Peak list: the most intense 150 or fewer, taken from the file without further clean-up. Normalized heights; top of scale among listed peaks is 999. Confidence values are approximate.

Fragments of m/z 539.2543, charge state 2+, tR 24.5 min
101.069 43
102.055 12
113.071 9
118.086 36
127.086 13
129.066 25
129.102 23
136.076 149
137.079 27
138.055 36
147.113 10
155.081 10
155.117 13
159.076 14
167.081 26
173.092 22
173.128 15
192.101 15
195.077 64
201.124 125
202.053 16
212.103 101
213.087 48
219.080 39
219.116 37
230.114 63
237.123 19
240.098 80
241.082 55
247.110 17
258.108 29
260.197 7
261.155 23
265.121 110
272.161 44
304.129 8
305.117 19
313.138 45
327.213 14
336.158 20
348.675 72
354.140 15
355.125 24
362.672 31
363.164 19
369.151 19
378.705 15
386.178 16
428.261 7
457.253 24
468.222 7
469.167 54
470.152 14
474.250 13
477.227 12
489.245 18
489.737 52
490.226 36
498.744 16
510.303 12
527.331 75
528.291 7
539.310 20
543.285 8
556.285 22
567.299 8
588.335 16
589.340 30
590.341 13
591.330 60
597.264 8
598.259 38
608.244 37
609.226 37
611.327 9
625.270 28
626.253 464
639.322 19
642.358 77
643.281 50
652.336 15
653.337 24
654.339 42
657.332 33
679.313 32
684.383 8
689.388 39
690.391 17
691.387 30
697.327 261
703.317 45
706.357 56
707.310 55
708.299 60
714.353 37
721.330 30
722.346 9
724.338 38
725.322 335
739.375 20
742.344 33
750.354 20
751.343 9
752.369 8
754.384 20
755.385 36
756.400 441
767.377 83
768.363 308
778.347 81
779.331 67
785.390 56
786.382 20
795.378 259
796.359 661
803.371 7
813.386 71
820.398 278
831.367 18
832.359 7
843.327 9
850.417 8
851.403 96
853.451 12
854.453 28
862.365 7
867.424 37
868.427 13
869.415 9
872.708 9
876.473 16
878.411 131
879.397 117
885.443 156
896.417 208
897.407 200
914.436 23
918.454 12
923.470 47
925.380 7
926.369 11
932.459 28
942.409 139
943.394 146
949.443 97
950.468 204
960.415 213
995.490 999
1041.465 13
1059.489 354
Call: QENDRVAM(ox)V
Probability correct: 99%
PTMs: oxidation on M8 | Elemental formula: C42H72N14O17S | Explained intensity: 49% | Bonds covered: 8 of 8 | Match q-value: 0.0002 | Source protein: Tight junction protein 1 (TJP1, Q07157) | Location: 70-78 | Taxon: Homo sapiens | Precursor neutral mass: 1076.494 Da
Ions assigned: 118.086 (y1) | 265.121 (y2) | 336.158 (y3) | 591.330 (y5) | 706.357 (y6) | 820.398 (y7) | 949.443 (y8) | 258.108 (b2) | 643.281 (b5) | 742.344 (b6) | 813.386 (b7) | 960.415 (b8) | 201.124 (y2-CH4SO) | 247.110 (y2-H2O) | 272.161 (y3-CH4SO) | 527.331 (y5-CH4SO) | 642.358 (y6-CH4SO) | 756.400 (y7-CH4SO) | 803.371 (y7-NH3) | 885.443 (y8-CH4SO) | 240.098 (b2-H2O) | 241.082 (b2-NH3) | 354.140 (b3-H2O) | 355.125 (b3-NH3) | 469.167 (b4-H2O) | 470.152 (b4-NH3) | 625.270 (b5-H2O) | 626.253 (b5-NH3) | 313.138 (b5-H2O++) | 724.338 (b6-H2O) | 725.322 (b6-NH3) | 362.672 (b6-H2O++) | 363.164 (b6-NH3++) | 795.378 (b7-H2O) | 796.359 (b7-NH3) | 896.417 (b8-CH4SO) | 942.409 (b8-H2O) | 943.394 (b8-NH3) | 101.069 (a1) | 230.114 (a2) | 714.353 (a6) | 785.390 (a7) | 327.213 (int RVA) | 386.178 (int NDR) | 474.250 (int RVAM(ox)) | 102.055 (imm E)

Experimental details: Sample source (organism): Homo sapiens. Protease treatment was omitted before the peptides were measured. Recorded on Orbitrap Fusion.